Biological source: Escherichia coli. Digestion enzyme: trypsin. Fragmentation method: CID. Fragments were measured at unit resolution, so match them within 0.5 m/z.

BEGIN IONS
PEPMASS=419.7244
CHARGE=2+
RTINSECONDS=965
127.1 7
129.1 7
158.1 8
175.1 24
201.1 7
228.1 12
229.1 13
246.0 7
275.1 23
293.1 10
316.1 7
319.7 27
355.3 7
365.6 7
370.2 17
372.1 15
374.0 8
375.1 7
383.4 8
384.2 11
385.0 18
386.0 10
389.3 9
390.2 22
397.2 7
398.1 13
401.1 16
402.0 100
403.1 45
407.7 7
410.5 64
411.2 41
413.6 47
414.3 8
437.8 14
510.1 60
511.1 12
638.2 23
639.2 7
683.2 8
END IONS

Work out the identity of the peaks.
mz,ion
510.1,y5
638.2,y6
319.7,y6++
370.2,y7++
201.1,b2
683.2,b7
410.5,parent-H2O++
511.1,y5 isotope
639.2,y6 isotope

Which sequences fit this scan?
VTKPEAGH, 98%

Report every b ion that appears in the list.
b2 and b7.

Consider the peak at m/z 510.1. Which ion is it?
The ion at m/z 510.1 is y5, corresponding to the last 5 residues (PEAGH), charge 1+.